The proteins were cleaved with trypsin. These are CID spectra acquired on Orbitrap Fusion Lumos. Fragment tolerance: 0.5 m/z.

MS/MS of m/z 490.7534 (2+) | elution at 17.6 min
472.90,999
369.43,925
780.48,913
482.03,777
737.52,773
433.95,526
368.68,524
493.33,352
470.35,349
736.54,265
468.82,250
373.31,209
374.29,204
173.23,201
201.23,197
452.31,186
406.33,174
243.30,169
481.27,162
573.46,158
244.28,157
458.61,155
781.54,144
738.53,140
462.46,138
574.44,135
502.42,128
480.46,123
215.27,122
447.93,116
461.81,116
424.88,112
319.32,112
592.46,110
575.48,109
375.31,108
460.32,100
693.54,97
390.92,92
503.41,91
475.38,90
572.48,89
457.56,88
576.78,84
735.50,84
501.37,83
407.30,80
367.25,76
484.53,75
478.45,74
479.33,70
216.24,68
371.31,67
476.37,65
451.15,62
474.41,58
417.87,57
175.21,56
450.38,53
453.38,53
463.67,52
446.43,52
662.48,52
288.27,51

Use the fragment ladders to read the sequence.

For precursor m/z 490.7534 and charge 2+: neutral mass 979.492 Da.

y ions: C-terminus first, starting mass water plus a proton (19.018):
y1 175.21: +156.19 = R
y3 319.32: +144.11 = a gap that fits G + S (order open)
y4 406.33: +87.01 = S
y5 493.33: +87.00 = S
y6 592.46: +99.13 = V
y7 693.54: +101.08 = T
y8 780.48: +86.94 = S
Remainder from the last y ion to MH+: 200.02 = a gap that fits A + E, or C + P, or L/I + S, or T + V (order open)

b ions in order from the N-terminus, measured from a proton (1.007):
b2 201.23: +200.22 = a gap that fits A + E, or C + P, or L/I + S, or T + V (order open)
b3 288.27: +87.04 = S
b? 662.48: +374.21 = a gap (residues unknown)
From: last b ion; to: whole peptide (MH+ - H2O); difference: 300.01 = a gap that fits H + Y, or N + W (order open)

Result: {200.22}STVSS{144.11}R, incomplete where a mass is shown.

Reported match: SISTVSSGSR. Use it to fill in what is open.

200.22: SI, 200.116 by calculation
144.11: GS, 144.053 by calculation
Total: 979.493 Da calculated, 979.492 Da from the precursor.

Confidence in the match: secure, 99%
Fragment annotation: a2 at 173.23, y1 at 175.21, b2 at 201.23, b3 at 288.27, y3 at 319.32, b4-H2O at 371.31, y8++ at 390.92, y4 at 406.33, b5-H2O at 470.35, p-H2O++ at 482.03, y5 at 493.33, y6 at 592.46, b7 at 662.48, y7 at 693.54, y8 at 780.48, y8 isotope at 781.54